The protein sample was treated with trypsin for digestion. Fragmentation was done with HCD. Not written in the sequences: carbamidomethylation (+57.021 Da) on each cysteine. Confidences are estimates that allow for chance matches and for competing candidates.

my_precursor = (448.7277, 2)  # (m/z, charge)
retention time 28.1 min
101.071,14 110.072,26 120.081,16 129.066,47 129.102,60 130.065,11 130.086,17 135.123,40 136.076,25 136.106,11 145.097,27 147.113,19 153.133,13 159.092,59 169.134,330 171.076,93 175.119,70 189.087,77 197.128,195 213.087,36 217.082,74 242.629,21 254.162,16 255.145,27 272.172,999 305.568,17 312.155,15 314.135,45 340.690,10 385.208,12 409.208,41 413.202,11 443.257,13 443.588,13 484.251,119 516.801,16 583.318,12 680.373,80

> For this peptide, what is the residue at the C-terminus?
That is arginine (R).

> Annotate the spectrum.
169.134 int(PV-CO) | 175.119 y1 | 189.087 a2 | 197.128 int(PV) | 213.087 int(DP) | 217.082 b2 | 242.629 y4++ | 254.162 y2-H2O | 255.145 y2-NH3 | 272.172 y2 | 312.155 int(DPV) | 314.135 b3 | 340.690 y6++ | 385.208 a4 | 409.208 int(DPVP) | 413.202 b4 | 484.251 y4 | 583.318 y5 | 680.373 y6

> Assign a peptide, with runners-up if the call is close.
TDPVPDPR
Posterior probability: 0.98

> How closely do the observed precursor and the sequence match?
The theoretical m/z is 448.7272, which gives an error of +1.0 ppm.

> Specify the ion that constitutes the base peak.
You are looking at y2 at m/z 272.172, which corresponds to the last 2 residues (PR), charge 1+.

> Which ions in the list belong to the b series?
b2, b3 and b4.

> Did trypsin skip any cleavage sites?
The peptide contains none.